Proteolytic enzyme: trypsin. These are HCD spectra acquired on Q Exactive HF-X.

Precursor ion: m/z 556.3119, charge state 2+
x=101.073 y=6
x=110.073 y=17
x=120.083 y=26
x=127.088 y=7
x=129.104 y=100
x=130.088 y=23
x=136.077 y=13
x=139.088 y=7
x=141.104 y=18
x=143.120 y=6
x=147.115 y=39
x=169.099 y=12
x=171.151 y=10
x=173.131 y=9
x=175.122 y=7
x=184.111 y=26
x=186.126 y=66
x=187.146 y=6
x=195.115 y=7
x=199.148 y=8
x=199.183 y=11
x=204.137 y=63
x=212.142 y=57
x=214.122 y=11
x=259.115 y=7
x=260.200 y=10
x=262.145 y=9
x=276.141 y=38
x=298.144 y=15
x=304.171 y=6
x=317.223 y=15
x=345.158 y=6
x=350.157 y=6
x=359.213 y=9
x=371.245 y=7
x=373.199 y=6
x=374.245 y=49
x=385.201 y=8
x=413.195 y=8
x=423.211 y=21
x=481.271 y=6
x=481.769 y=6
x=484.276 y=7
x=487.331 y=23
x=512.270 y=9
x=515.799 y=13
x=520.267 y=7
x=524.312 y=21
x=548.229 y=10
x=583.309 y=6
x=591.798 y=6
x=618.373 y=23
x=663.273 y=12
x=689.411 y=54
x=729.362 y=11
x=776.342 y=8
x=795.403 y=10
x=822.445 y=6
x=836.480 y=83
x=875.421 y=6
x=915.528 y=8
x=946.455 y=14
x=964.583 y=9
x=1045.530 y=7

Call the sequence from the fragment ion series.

The 2+ precursor at m/z 556.3119 corresponds to a neutral mass of 1110.609 Da.

We read the y series from the C-terminus, starting from water plus a proton (19.018):
y1 147.115: +128.097 = K
y2 204.137: +57.022 = G
y3 317.223: +113.086 = L/I
y4 374.245: +57.022 = G
y5 487.331: +113.086 = L/I
y6 618.373: +131.042 = M
y7 689.411: +71.038 = A
y8 836.480: +147.069 = F
y9 964.583: +128.103 = K
Delta mass, final y ion to intact peptide (MH+): 147.03 = M(+15.99)

The b-ion series, read from the N-terminus, with a start of 1.007 (one proton):
b2 276.141: +275.134 = a gap, perhaps F + Q, or K + M(+15.99)
b3 423.211: +147.070 = F
b? 795.403: +372.192 = unidentified residues
Difference between MH+ less water and the last b ion: 298.20 = unidentified residues

Answer: the peptide is M[Oxidation]KFAMIGLGK, with calculated mass 1110.593 Da. The masses do not tell L from I, so that choice is not read from the ladders.

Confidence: confident, 99%
Assignments: imm. F 120.083; y1-H2O 129.104; y1-NH3 130.088; y1 147.115; y2-H2O 186.126; y2 204.137; b2-CH4SO 212.142; b2-NH3 259.115; b2 276.141; y3 317.223; int(FAM) 350.157; b3-CH4SO 359.213; y4 374.245; b3 423.211; y5 487.331; prec-CH4SO(2+) 524.312; y6 618.373; y7 689.411; b7 795.403; y8 836.480; y9 964.583